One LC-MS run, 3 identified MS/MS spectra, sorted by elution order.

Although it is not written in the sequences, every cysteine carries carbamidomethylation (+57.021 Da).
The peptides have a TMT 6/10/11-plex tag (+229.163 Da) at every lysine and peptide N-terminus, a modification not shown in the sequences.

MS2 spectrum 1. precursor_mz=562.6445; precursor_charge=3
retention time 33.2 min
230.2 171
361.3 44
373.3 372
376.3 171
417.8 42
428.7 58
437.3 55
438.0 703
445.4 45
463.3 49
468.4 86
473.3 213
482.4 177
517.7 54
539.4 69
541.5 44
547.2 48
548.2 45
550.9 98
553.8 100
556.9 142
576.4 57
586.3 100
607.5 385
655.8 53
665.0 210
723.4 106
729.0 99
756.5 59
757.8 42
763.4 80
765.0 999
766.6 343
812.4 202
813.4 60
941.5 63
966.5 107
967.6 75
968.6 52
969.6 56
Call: NEIPEEALYK with a sodium ion in place of a proton (+21.982 Da); the site is not settled
Confidence: highly likely, 90%
Next best: none in contention
Protein's organism: Homo sapiens
Peak identities: 376.3 y1, 428.7 y5-H2O++, 438.0 y5++, 445.4 a2, 473.3 b2, 482.4 b6++, 517.7 b7++, 539.4 y2, 550.9 y7++, 556.9 p-H2O+++, 586.3 b3, 607.5 y8++, 655.8 b9++, 723.4 y4, 812.4 b5, 813.4 b5 isotope

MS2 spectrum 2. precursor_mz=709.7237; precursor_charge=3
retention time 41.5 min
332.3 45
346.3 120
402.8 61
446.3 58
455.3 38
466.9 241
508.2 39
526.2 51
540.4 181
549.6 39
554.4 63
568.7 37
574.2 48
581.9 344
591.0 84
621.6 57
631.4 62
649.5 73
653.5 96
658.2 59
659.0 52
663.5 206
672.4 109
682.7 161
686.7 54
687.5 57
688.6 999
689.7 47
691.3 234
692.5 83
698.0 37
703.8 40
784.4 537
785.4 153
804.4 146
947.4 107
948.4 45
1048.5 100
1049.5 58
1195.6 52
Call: PQVHIQM[Oxidation]TYPLQGLTR
Confidence: almost certain, 99%
Next best: none in contention
PTMs: oxidation on M7 | Protein's organism: Homo sapiens
Peak identities: 346.3 b4++, 402.8 b5++, 446.3 y4, 455.3 b2, 466.9 b6++, 540.4 b7++, 554.4 b3, 574.2 y5, 581.9 b8-H2O++, 591.0 b8++, 653.5 y11-H2O++, 663.5 b9-H2O++, 672.4 b9++, 687.5 y6, 691.3 b4, 692.5 b4 isotope, 703.8 p-H2O+++, 784.4 y7, 785.4 y7 isotope, 804.4 b5, 947.4 y8, 948.4 y8 isotope, 1048.5 y9, 1049.5 y9 isotope, 1195.6 y10

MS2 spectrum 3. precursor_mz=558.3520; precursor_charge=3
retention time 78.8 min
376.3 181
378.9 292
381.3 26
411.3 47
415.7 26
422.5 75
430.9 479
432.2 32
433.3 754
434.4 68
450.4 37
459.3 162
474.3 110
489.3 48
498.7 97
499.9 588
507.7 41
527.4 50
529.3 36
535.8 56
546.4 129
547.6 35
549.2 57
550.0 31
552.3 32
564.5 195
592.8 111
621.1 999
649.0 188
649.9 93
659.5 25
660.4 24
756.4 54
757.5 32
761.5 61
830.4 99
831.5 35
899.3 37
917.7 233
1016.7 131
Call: SVIMGLSPILGK
Confidence: almost certain, 99%
Next best: none in contention
PTMs: only the fixed ones | Protein's organism: Homo sapiens
Peak identities: 376.3 y1, 378.9 y5++, 415.7 b6++, 422.5 y6++, 433.3 y2, 434.4 y2 isotope, 450.4 b7-H2O++, 459.3 b7++, 546.4 y3, 564.5 b9++, 621.1 b10++, 659.5 y4, 660.4 b4, 756.4 y5, 757.5 y5 isotope, 830.4 b6, 831.5 b6 isotope

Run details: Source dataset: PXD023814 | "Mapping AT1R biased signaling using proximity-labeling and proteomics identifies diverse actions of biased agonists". Species sampled: Homo sapiens. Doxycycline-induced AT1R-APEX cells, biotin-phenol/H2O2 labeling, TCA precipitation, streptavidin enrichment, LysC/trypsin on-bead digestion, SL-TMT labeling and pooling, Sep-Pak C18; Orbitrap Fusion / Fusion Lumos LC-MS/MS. Recorded for this sample: material: cells (streptavidin-enriched proximity-labeled proteins); genotype: doxycycline-inducible AT1R-APEX overexpression; extract: biotin-streptavidin enrichment; method: TMT multiplexed labeling, Orbitrap. Digestion was done with trypsin. Fragmented using CID. The fragment scans are low resolution (about ±0.5 m/z).